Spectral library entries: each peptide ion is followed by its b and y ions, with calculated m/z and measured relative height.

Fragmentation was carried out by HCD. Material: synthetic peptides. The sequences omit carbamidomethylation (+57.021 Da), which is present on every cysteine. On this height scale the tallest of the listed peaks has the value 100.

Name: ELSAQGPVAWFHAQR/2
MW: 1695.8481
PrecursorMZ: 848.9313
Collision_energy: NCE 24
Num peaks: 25
175.119 18 y1
243.134 14 b2
303.178 9 y2
330.166 10 b3
374.215 23 y3
401.203 8 b4
511.274 30 y4
529.262 12 b5
556.293 6 y9 2+
584.804 16 y10 2+
586.283 9 b6
648.833 22 y11 2+
658.342 32 y5
684.352 23 y12 2+
727.868 59 y13 2+
784.410 11 y14 2+
844.421 38 y6
915.458 34 y7
1039.521 12 b10
1111.580 60 y9
1168.601 100 y10
1186.589 8 b11
1296.660 96 y11
1323.648 17 b12
1522.744 10 b14

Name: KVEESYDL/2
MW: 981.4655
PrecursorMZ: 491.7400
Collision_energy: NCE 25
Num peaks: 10
132.102 48 y1
228.171 2 b2
247.129 40 y2
357.213 9 b3
410.192 2 y3
426.193 3 b7 2+
486.256 7 b4
573.288 16 b5
736.351 32 b6
851.378 100 b7

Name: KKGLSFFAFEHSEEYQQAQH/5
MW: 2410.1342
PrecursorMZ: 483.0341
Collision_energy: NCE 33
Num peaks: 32
129.102 20 b2 2+
143.106 1 b4 3+
156.077 100 y1
178.090 1 y3 2+
214.155 1 b4 2+
242.119 1 y4 2+
257.197 4 b2
257.671 1 b5 2+
270.162 1 b7 3+
284.135 7 y2
314.219 1 b3
331.205 2 b6 2+
355.172 15 y3
387.680 1 y6 2+
404.739 3 b7 2+
427.303 2 b4
440.258 2 b8 2+
460.575 1 b12 3+
483.231 15 y4
503.589 1 b13 3+
514.335 2 b5
646.843 2 b11 2+
661.403 5 b6
690.359 2 b12 2+
754.880 5 b13 2+
802.342 1 y13 2+
808.472 1 b7
819.402 8 b14 2+
879.509 1 b8
900.933 1 b15 2+
1026.577 1 b9
1155.620 1 b10

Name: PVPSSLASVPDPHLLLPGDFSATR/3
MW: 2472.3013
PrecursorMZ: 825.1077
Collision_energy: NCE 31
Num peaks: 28
175.119 9 y1
197.128 47 b2
425.706 3 y8 2+
468.245 3 b5
482.248 3 y9 2+
581.304 19 y5
652.366 5 b7
663.862 7 y12 2+
699.375 7 b14 2+
712.388 84 y13 2+
739.398 9 b8
818.428 29 y15 2+
838.467 6 b9
850.405 100 y8
867.962 6 y16 2+
911.478 11 y17 2+
946.997 17 y18 2+
947.009 17 b19 2+
963.489 34 y9
1003.539 10 y19 2+
1047.055 7 y20 2+
1050.547 12 b11
1076.573 27 y10
1090.571 9 y21 2+
1139.097 26 y22 2+
1189.658 18 y11
1423.769 15 y13
1635.849 10 y15

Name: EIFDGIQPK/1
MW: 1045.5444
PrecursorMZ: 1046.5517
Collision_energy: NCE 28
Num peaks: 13
243.134 12 b2
244.166 45 y2
372.224 44 y3
390.202 7 b3
485.308 9 y4
505.229 8 b4
542.330 100 y5
562.251 53 b5
657.357 26 y6
675.335 51 b6
803.393 44 b7
804.425 21 y7
900.446 6 b8

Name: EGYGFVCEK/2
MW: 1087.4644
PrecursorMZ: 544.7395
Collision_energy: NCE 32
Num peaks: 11
147.113 13 y1
187.071 11 b2
276.155 15 y2
341.665 2 y5 2+
436.186 72 y3
451.707 6 y7 2+
535.254 84 y4
682.323 40 y5
739.344 100 y6
902.408 13 y7
959.429 7 y8

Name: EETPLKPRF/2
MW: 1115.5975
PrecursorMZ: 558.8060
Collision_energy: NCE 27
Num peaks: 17
166.086 2 y1
259.092 31 b2
322.187 1 y2
330.713 2 y5 2+
360.140 15 b3
379.240 79 y6 2+
419.240 41 y3
429.763 97 y7 2+
476.267 19 b8 2+
494.285 12 y8 2+
547.335 21 y4
570.277 3 b5
660.419 12 y5
698.372 1 b6
757.472 100 y6
858.520 20 y7
987.562 1 y8

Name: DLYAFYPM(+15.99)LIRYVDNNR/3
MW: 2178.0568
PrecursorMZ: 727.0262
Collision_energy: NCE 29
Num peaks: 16
175.119 3 y1
229.118 36 b2
392.182 34 b3
403.205 22 y3
463.219 18 b4
468.736 3 y7 2+
581.820 3 y9 2+
610.287 4 b5
703.864 62 y11 2+
780.363 2 y6
785.396 55 y12 2+
858.930 100 y13 2+
894.448 80 y14 2+
936.465 2 y7
975.980 47 y15 2+
1032.522 1 y16 2+

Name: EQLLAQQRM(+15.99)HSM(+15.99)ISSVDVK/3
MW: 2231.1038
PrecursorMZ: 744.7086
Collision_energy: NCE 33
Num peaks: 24
147.113 42 y1
246.181 100 y2
258.108 55 b2
361.208 10 y3
371.193 29 b3
484.270 2 b8 2+
484.277 2 b4
547.309 5 y5
626.317 3 b10 2+
634.341 8 y6
669.833 3 b11 2+
711.347 12 y12 2+
743.350 10 b12 2+
747.425 6 y7
799.893 3 b13 2+
811.431 11 b7
839.406 10 y14 2+
874.925 18 y15 2+
894.460 3 y8
931.467 15 y16 2+
936.459 2 b16 2+
981.492 6 y9
988.009 9 y17 2+
993.972 29 b17 2+

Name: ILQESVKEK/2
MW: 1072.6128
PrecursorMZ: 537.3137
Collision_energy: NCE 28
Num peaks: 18
147.113 7 y1
227.175 40 b2
276.155 6 y2
295.679 1 y5 2+
355.234 11 b3
404.250 10 y3
424.230 39 y7 2+
480.772 63 y8 2+
484.277 4 b4
503.319 5 y4
571.309 1 b5
590.351 22 y5
670.377 1 b6
719.393 46 y6
798.472 1 b7
847.452 100 y7
927.515 6 b8
960.536 23 y8

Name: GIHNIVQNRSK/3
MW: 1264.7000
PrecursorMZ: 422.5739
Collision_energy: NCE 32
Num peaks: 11
147.113 50 y1
308.172 28 b3
366.212 75 y6 2+
422.215 84 b4
479.775 31 y8 2+
504.289 57 y4
535.299 44 b5
548.305 58 y9 2+
632.347 100 y5
731.416 45 y6
958.543 33 y8

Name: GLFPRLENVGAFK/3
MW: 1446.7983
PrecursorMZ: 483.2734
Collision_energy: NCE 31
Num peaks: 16
147.113 21 y1
171.113 16 b2
261.158 3 y5 2+
294.181 14 y2
318.179 4 y6 2+
318.181 4 b3
365.218 2 y3
422.240 14 y4
517.293 3 y9 2+
521.308 3 y5
565.819 100 y10 2+
635.351 3 y6
639.354 99 y11 2+
651.354 3 b12 2+
813.462 2 b7
927.505 2 b8

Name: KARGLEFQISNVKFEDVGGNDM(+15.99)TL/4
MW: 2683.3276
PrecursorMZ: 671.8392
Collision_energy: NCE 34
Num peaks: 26
132.102 35 y1
200.139 3 b2
219.134 3 b6 3+
233.150 22 y2
328.198 4 b6 2+
356.240 2 b3
401.732 10 b7 2+
465.761 36 b8 2+
522.303 20 b9 2+
526.346 3 b5
540.307 8 b14 3+
565.819 7 b10 2+
583.321 6 b15 3+
621.664 8 b16 3+
622.841 8 b11 2+
655.389 14 b6
672.375 100 b12 2+
769.057 4 b21 3+
802.457 8 b7
874.478 7 b15 2+
930.516 12 b8
931.992 16 b16 2+
981.526 7 b17 2+
1010.037 3 b18 2+
1038.547 5 b19 2+
1043.600 3 b9